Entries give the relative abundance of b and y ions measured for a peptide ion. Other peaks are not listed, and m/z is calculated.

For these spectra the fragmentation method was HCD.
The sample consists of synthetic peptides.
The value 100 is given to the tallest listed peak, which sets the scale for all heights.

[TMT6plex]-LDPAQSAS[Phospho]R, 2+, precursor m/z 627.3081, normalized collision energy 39
```
458.281;100% b(2)
175.119;15% y(1)
626.371;14% b(4)
343.254;13% b(1)
754.430;10% b(5)
555.334;5% b(3)
841.462;4% b(6)
```

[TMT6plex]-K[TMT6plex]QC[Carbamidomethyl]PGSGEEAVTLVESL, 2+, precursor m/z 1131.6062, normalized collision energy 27
```
958.022;100% b(14)(2+)
851.945;95% b(12)(2+)
908.487;92% b(13)(2+)
1022.543;84% b(15)(2+)
801.422;76% b(11)(2+)
751.887;31% b(10)(2+)
1066.059;31% b(16)(2+)
716.369;13% b(9)(2+)
875.517;8% b(3)
1601.836;6% b(11)
651.847;5% b(8)(2+)
587.428;4% b(1)
661.377;4% y(6)
219.134;3% y(2)
348.177;3% y(3)
447.245;3% y(4)
715.487;3% b(2)
1116.624;3% b(6)
1502.767;3% b(10)
560.329;2% y(5)
1302.688;2% b(8)
1387.695;2% y(14)
1431.730;2% b(9)
132.102;1% y(1)
1029.592;1% b(5)
1702.883;1% b(12)
```

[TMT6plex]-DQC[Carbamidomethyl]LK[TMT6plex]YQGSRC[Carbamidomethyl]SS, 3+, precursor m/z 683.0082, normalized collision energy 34
```
345.197;100% b(1)
552.318;100% b(5)(2+)
633.849;67% b(6)(2+)
651.327;67% y(9)(2+)
697.879;67% b(7)(2+)
851.914;67% y(12)(2+)
```

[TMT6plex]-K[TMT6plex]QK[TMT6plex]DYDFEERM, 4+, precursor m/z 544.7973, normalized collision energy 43
```
489.292;100% b(6)(3+)
396.595;67% b(4)(3+)
435.202;40% y(3)
711.313;35% y(5)
306.159;25% y(2)
581.329;13% b(8)(3+)
989.403;13% y(7)
538.315;12% b(7)(3+)
624.343;12% b(9)(3+)
733.435;11% b(6)(2+)
294.218;10% b(1)(2+)
358.247;10% b(2)(2+)
150.058;9% y(1)
564.245;6% y(4)
826.340;6% y(6)
587.428;4% b(1)
594.389;4% b(4)(2+)
1104.430;4% y(8)
450.950;3% b(5)(3+)
795.377;2% y(10)(2+)
```

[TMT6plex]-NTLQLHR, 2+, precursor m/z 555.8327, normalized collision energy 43
```
175.119;100% y(1)
686.403;84% b(4)
445.261;34% b(2)
558.345;34% b(3)
799.488;31% b(5)
344.213;19% b(1)
312.178;13% y(2)
767.452;9% y(6)
666.405;8% y(5)
425.262;6% y(3)
553.320;6% y(4)
468.777;3% b(6)(2+)
```

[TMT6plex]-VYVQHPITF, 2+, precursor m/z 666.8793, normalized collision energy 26
```
856.488;100% b(5)
533.816;86% b(7)(2+)
477.271;66% y(4)
719.429;54% b(4)
428.748;42% b(5)(2+)
584.340;42% b(8)(2+)
267.134;11% y(2)
591.370;8% b(3)
329.239;4% b(1)
614.330;4% y(5)
492.302;2% b(2)
1004.520;2% y(8)
1066.625;1% b(7)
```

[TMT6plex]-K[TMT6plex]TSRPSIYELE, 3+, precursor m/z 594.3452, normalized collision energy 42
```
148.060;100% y(1)
261.145;40% y(2)
614.893;40% b(7)(2+)
558.351;36% b(6)(2+)
696.424;35% b(8)(2+)
760.945;35% b(9)(2+)
466.308;31% b(4)(2+)
294.218;12% b(1)(2+)
388.258;9% b(3)(2+)
587.428;9% b(1)
344.742;7% b(2)(2+)
514.834;5% b(5)(2+)
775.508;4% b(3)
1194.600;3% y(10)
931.609;1% b(4)
1028.662;1% b(5)
1228.778;1% b(7)
```

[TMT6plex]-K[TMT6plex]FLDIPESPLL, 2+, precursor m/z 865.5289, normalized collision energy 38
```
962.608;100% b(4)
538.349;60% b(5)(2+)
651.397;44% b(7)(2+)
342.239;39% y(3)
694.913;33% b(8)(2+)
1075.692;33% b(5)
586.876;18% b(6)(2+)
245.186;16% y(2)
587.428;16% b(1)
429.271;12% y(4)
734.497;9% b(2)
1301.787;9% b(7)
655.366;7% y(6)
847.581;7% b(3)
1388.819;7% b(8)
743.440;5% b(9)(2+)
799.982;4% b(10)(2+)
```

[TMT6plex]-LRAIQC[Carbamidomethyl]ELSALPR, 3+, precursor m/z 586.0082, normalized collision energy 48
```
550.808;100% b(7)(2+)
175.119;81% y(1)
272.172;74% y(2)
543.325;65% y(5)
250.181;53% b(2)(2+)
343.254;40% b(1)
656.409;39% y(6)
486.287;32% b(6)(2+)
607.350;30% b(8)(2+)
650.866;25% b(9)(2+)
456.293;23% y(4)
406.271;19% b(5)(2+)
385.256;18% y(3)
945.482;16% y(8)
785.452;12% y(7)
285.700;11% b(3)(2+)
499.355;11% b(2)
683.477;11% b(4)
342.242;9% b(4)(2+)
811.535;9% b(5)
1100.608;9% b(7)
570.393;7% b(3)
1186.625;7% y(10)
193.132;4% y(3)(2+)
1257.662;4% y(11)
```

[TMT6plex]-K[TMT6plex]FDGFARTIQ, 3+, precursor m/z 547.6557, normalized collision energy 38
```
425.265;100% b(3)(2+)
792.436;54% y(7)
147.076;37% y(1)
527.310;35% b(5)(2+)
562.829;22% b(6)(2+)
294.218;17% b(1)(2+)
453.776;14% b(4)(2+)
735.415;12% y(6)
1054.532;10% y(9)
691.403;8% b(8)(2+)
260.160;7% y(2)
367.752;7% b(2)(2+)
907.463;6% y(8)
588.346;4% y(5)
849.523;3% b(3)
517.309;2% y(4)
587.428;2% b(1)
640.879;2% b(7)(2+)
1124.651;2% b(6)
361.208;1% y(3)
```

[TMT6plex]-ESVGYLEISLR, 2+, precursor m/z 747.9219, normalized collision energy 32
```
1007.525;100% b(7)
765.398;66% b(5)
175.119;64% y(1)
1136.631;59% y(10)
488.319;54% y(4)
359.213;52% b(1)
878.482;51% b(6)
950.531;51% y(8)
446.245;33% b(2)
545.313;31% b(3)
1120.609;28% b(8)
1049.599;26% y(9)
602.335;24% b(4)
1207.641;23% b(9)
730.446;15% y(6)
1320.725;11% b(10)
893.509;10% y(7)
288.203;9% y(2)
375.235;8% y(3)
617.362;8% y(5)
447.258;6% y(7)(2+)
```

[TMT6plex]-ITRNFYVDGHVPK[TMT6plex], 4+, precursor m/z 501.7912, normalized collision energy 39
```
473.328;100% y(2)
648.351;67% b(9)(2+)
619.840;52% b(8)(2+)
376.276;30% y(1)
468.921;19% y(10)(3+)
237.168;16% y(2)(2+)
702.877;14% y(10)(2+)
512.792;10% b(6)(2+)
562.327;6% b(7)(2+)
431.261;4% b(5)(2+)
716.880;4% b(10)(2+)
1295.695;3% b(9)
343.254;2% b(1)
357.727;2% b(4)(2+)
1238.673;2% b(8)
300.705;1% b(3)(2+)
478.256;1% b(10)(3+)
```

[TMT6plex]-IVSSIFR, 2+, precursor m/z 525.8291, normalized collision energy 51
```
175.119;100% y(1)
343.254;85% b(1)
529.355;65% b(3)
442.323;49% b(2)
616.387;30% b(4)
322.187;14% y(2)
609.336;6% y(5)
708.404;6% y(6)
435.271;4% y(3)
522.303;4% y(4)
```